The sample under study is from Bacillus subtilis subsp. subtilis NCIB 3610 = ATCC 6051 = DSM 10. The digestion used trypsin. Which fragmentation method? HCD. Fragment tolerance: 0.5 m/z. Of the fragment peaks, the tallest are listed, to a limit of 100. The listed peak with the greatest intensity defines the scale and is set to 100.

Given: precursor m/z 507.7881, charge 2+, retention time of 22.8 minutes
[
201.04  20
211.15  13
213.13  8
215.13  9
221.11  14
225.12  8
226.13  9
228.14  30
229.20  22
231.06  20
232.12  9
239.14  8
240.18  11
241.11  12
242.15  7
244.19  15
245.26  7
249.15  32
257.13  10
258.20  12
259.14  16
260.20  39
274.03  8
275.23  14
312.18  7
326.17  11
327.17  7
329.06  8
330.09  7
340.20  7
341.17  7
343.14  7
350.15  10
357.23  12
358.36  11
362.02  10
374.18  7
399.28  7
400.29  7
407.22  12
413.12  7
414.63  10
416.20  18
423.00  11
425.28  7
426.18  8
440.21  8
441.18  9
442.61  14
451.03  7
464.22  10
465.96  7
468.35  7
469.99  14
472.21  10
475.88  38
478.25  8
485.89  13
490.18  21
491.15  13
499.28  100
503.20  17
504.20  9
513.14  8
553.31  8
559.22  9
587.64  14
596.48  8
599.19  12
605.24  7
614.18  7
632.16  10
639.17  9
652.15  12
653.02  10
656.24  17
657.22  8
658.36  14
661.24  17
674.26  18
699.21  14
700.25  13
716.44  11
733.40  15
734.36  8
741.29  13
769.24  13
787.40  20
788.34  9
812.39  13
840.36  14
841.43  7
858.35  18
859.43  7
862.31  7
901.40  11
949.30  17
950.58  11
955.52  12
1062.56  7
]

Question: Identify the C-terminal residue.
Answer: R, that is, arginine.

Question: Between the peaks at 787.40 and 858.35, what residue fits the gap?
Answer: The separation is 70.95, consistent with alanine (A) at residue mass 71.04.

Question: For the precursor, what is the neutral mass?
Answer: 1013.562 Da; that is (m/z − 1.00728) times 2.

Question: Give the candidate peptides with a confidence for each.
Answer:
1. RAELEGIAR (99%)

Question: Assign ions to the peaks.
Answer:
mz,ion
416.20,y4
658.36,y6
787.40,y7
858.35,y8
228.14,b2
357.23,b3
599.19,b5
656.24,b6
769.24,b7
840.36,b8
341.17,y3-H2O
340.20,b3-NH3
329.06,a3
657.22,b6+i
788.34,y7+i
859.43,y8+i

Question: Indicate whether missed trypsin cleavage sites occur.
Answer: No cut occurred after R1, so the count is 1.